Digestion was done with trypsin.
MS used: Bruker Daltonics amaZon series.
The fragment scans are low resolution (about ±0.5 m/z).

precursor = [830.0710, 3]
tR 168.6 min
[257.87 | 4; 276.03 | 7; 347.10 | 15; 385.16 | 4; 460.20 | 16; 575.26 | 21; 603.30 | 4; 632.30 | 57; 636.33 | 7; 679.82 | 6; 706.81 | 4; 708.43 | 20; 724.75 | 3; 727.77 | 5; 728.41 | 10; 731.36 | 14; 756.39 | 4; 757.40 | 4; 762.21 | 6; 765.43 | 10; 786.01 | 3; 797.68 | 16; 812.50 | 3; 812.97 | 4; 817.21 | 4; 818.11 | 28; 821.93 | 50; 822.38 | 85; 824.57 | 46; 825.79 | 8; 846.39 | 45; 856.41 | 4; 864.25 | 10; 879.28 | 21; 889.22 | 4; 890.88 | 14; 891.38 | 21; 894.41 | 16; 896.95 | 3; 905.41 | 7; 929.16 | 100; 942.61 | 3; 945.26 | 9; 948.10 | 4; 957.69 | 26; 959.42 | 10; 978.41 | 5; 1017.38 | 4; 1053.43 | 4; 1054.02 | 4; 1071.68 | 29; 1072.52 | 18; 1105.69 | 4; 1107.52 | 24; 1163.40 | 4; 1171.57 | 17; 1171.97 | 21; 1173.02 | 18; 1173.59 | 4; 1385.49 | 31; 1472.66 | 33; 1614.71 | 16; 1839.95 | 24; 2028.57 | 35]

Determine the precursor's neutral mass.
From (m/z − 1.00728) × 3 we get 2487.191 Da.

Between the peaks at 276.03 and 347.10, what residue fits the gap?
Difference 71.07, in line with alanine (A) (residue mass 71.04).

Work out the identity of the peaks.
929.16	b16++
822.38	b14++
632.30	y6
846.39	y8
1472.66	b12
1385.49	b11
1071.68	b19++
957.69	b17++
1107.52	b20++
575.26	y5
879.28	b15++
891.38	y16++
1171.97	b21++
708.43	b6
797.68	y15++
894.41	b7
460.20	y4
347.10	y3
731.36	y7
959.42	y9
765.43	b13++
276.03	y2
727.77	b12-H2O++
812.97	b14-H2O++
603.30	y12++
385.16	b3
756.39	b13-H2O++
724.75	y14++

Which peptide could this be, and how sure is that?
{"DRIPLIWFQDTSGIDVGDIAEK": 0.99}

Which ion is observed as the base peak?
m/z 929.16 is b16++: the first 16 residues (DRIPLIWFQDTSGIDV), charge 2+.

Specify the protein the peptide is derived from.
Carboxyl transferase (TOL2_C38230, K0NC06), residues 402 to 423.

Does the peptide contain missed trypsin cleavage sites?
The enzyme failed to cut after R2, giving a count of 1.

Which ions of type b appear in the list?
b3, b6, b7, b11, b12, b13, b14, b15, b16, b17, b19, b20 and b21.